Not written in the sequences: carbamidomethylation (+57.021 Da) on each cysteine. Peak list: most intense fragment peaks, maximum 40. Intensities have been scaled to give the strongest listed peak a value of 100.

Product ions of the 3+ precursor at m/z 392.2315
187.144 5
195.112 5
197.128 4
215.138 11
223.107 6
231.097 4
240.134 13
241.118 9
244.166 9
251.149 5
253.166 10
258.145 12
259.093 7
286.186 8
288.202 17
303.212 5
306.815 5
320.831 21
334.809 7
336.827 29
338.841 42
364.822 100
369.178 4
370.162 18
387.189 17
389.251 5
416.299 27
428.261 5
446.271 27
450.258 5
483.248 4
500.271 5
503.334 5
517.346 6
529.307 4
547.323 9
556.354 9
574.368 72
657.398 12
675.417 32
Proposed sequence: KEEITGTLRK [0.99]
Modifications: none
Calculated monoisotopic mass: 1173.6717 Da
Mass error: +0.8 ppm
Share of listed intensity explained: 48%
Bond coverage: 7 of 9
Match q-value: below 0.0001
Protein's organism: Homo sapiens
Precursor neutral mass: 1173.673 Da
Order taken from the database: K1-E2, R9-K10
Fragment matches: y2 303.212, y3 416.299, y4 517.346, y5 574.368, y6 675.417, b2 258.145, b3 387.189, b4 500.271, y2-NH3 286.186, y5-H2O 556.354, y6-H2O 657.398, b2-H2O 240.134, b2-NH3 241.118, b3-H2O 369.178, b3-NH3 370.162, b4-NH3 483.248, internal IT-CO 187.144, internal IT-H2O 197.128, internal IT 215.138, internal EE-CO 231.097, internal EE 259.093, internal GTLR 428.261

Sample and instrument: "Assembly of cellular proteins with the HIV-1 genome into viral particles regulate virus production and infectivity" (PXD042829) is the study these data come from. Taxon: Homo sapiens. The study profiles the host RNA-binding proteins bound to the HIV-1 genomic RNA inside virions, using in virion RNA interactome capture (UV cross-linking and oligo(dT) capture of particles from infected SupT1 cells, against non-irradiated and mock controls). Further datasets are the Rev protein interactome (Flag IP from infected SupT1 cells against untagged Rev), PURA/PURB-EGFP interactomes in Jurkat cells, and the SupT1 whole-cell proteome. The sample: strain: SupT1; material: Flag immunoprecipitate from cell lysate. Proteins were subjected to digestion with trypsin. Instrument of acquisition: Q Exactive. Fragment m/z values are singly charged equivalents where a charge could be assigned, and as recorded otherwise.